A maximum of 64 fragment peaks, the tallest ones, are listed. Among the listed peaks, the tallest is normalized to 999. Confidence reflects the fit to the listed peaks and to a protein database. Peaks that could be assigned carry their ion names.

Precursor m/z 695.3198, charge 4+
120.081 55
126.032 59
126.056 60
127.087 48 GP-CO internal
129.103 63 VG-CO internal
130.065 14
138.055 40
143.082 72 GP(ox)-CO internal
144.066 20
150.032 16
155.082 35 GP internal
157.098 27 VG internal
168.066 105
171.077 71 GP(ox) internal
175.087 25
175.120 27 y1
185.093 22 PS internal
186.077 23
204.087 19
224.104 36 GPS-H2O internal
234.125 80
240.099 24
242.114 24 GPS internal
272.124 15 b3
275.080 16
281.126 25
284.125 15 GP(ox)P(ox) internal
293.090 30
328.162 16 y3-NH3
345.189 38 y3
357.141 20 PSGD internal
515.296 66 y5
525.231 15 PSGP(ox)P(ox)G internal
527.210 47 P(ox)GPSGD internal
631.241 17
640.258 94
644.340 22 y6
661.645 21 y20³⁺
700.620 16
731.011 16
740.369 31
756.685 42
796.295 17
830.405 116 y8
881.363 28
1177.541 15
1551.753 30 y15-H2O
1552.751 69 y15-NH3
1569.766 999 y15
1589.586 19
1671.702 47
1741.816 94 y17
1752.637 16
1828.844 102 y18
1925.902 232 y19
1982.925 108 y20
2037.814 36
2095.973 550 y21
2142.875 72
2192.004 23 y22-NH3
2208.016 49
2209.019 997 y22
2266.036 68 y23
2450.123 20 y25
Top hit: GDVGPSGP(ox)P(ox)GPSGDP(ox)GRP(ox)GKDGEEGLP(ox)GR
ID confidence: 0.60
Next best: GDVGP(ox)SGPP(ox)GPSGDP(ox)GRP(ox)GKDGEEGLP(ox)GR (0.10)
Observed mass: 2777.250 Da

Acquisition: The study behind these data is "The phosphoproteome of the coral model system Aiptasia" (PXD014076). organism=Exaiptasia diaphana. The sample: material: whole anemones; extract: TiO2 phosphopeptide enrichment after high pH fractionation. Proteins were cut into peptides with trypsin. Charge deconvolution was applied to those fragments whose charge was readable.